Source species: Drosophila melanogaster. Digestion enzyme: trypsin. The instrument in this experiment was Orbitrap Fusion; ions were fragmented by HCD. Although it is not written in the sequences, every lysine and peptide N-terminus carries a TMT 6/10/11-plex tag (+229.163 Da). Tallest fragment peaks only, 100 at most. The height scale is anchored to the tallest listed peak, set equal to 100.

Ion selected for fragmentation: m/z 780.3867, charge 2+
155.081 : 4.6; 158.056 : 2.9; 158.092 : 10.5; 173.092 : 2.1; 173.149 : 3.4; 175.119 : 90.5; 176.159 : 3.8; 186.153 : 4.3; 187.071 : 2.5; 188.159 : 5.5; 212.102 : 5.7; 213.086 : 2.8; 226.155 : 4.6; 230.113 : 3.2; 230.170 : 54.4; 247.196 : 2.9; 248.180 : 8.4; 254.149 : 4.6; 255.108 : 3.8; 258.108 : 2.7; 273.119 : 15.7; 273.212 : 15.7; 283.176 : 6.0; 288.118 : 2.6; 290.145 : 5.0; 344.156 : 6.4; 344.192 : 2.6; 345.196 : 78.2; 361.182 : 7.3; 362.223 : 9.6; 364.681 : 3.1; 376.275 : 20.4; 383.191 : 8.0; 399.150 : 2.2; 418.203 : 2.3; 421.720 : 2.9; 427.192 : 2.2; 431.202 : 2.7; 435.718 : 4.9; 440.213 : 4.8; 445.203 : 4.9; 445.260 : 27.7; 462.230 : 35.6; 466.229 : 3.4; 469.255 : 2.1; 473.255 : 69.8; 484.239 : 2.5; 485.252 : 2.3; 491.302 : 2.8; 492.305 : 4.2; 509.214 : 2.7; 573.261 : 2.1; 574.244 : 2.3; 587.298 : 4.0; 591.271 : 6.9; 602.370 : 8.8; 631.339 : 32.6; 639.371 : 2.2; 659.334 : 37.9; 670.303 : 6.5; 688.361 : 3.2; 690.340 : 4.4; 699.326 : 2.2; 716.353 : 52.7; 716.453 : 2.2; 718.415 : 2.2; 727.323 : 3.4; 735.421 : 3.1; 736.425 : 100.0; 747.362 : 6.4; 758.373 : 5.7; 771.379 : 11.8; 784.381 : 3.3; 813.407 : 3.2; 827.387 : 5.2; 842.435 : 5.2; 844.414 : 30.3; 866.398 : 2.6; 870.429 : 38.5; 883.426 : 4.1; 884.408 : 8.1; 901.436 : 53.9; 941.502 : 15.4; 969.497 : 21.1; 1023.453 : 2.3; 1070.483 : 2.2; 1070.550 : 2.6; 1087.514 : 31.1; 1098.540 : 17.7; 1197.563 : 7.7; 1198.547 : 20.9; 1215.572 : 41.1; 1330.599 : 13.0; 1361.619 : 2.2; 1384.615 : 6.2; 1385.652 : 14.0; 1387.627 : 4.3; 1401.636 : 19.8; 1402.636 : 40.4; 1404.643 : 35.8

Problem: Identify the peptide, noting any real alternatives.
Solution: DQWGPGVETADR
Confidence: firm
Other possibilities: none found

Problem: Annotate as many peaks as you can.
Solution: 155.081: int GP; 158.092: y1-NH3; 173.092: int TA; 175.119: y1; 187.071: int AD; 212.102: int GPG; 230.170: intact tag; 254.149: int PGV; 273.119: y2-NH3; 288.118: int TAD; 290.145: y2; 344.156: y3-NH3; 345.196: b1; 361.182: y3; 383.191: int PGVE; 445.203: y4-NH3; 445.260: a2; 462.230: y4; 473.255: b2; 484.239: int PGVET; 573.261: y5-H2O; 574.244: y5-NH3; 591.271: y5; 631.339: a3; 659.334: b3; 688.361: a4; 690.340: y6; 699.326: b4-NH3; 716.353: b4; 747.362: y7; 771.379: p-H2O++; 813.407: b5; 827.387: y8-NH3; 842.435: a6; 844.414: y8; 870.429: b6; 883.426: y9-H2O; 884.408: y9-NH3; 901.436: y9; 941.502: a7; 969.497: b7; 1070.483: y10-NH3; 1070.550: a8; 1087.514: y10; 1098.540: b8; 1197.563: y11-H2O; 1198.547: y11-NH3; 1215.572: y11; 1385.652: b11

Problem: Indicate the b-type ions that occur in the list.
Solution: b1, b2, b3, b4, b5, b6, b7, b8 and b11.

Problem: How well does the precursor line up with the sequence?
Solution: The m/z should be 780.3862 in theory, so the error is +0.6 ppm.